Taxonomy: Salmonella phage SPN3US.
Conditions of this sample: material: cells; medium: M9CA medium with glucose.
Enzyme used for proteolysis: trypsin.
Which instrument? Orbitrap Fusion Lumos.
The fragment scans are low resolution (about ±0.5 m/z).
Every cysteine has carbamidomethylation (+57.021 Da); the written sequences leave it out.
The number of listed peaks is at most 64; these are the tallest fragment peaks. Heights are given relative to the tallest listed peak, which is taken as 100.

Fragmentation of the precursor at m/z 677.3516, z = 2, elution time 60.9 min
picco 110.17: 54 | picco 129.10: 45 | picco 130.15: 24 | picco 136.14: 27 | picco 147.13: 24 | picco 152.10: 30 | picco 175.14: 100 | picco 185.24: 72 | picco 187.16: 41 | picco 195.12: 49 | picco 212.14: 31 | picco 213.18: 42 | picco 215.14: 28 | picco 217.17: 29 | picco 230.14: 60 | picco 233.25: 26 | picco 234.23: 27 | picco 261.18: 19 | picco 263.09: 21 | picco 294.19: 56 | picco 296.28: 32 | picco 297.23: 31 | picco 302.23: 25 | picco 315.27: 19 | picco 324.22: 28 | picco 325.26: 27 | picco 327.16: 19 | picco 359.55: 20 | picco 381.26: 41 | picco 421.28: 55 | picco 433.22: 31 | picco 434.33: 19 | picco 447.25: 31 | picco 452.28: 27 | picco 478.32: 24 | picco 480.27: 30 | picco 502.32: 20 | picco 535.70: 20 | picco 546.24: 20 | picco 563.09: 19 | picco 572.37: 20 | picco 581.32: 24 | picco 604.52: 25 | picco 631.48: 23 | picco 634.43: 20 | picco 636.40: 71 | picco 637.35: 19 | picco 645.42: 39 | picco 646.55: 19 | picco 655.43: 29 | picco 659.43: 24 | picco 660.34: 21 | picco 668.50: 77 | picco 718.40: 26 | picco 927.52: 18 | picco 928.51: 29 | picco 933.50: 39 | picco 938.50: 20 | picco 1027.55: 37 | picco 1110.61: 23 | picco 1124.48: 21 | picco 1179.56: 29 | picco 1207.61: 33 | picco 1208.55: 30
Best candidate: [Delta:H(2)C(2)]-WNEVYYGLKR
Match confidence: 55%
Runners-up: YVLARTDTATDK, probability 15%; anything else, probability 30%
More than one sequence is compatible with the scan.
Fragment matches for the leading candidate: y1 +R (175.14), y5 (636.40), y8 +EVY (1027.55), b1 +[Delta:H(2)C(2)]-W (213.18), b2 +N (327.16), b5 +EVY (718.40), b7 +YG (938.50), b9 +LK (1179.56), a1 (185.24), precursor-H2O^2+ (668.50), imm Y (136.14), y5 isotope (637.35)